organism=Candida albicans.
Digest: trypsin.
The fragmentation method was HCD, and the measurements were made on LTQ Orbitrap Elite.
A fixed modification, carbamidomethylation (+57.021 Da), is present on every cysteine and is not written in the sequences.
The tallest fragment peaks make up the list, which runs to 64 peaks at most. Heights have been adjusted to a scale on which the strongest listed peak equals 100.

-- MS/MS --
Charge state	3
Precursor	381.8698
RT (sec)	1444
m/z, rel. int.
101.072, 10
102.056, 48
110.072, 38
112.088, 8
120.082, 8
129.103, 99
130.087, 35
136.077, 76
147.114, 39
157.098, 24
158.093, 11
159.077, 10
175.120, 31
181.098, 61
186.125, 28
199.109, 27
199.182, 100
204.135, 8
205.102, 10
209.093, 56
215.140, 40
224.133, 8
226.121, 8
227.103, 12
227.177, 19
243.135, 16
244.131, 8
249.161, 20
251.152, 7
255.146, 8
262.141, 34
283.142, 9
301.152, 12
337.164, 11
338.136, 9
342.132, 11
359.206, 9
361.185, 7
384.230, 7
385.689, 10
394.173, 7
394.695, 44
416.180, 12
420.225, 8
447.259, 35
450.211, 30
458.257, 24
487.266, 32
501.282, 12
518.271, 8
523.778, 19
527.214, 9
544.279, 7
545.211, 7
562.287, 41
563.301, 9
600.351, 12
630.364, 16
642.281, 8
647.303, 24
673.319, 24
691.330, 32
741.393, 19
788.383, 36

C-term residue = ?
K, that is, lysine.

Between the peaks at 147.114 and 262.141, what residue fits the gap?
The gap equals 115.027 and corresponds to aspartate (D), which has a residue mass of 115.027.

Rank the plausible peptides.
LIEPEDGKDK (99%)

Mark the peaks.
199.182 -> a2, 129.103 -> y1-H2O, 102.056 -> E immonium, 394.695 -> y7(2+), 562.287 -> y5, 147.114 -> y1, 788.383 -> y7, 130.087 -> y1-NH3, 447.259 -> y4, 262.141 -> y2, 691.330 -> y6, 450.211 -> y8-H2O(2+), 673.319 -> y6-H2O, 227.177 -> b2, 416.180 -> DGKD internal, 301.152 -> DGK internal, 337.164 -> y6-H2O(2+), 342.132 -> PED internal, 385.689 -> y7-H2O(2+), 224.133 -> y4(2+), 642.281 -> PEDGKD internal, 244.131 -> y2-H2O, 544.279 -> y5-H2O

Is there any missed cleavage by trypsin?
Cleavage was missed after K8, for a total of 1.

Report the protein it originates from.
Uncharacterized protein (CAALFM_C102490CA, Q5AIB5), residues 616 to 625.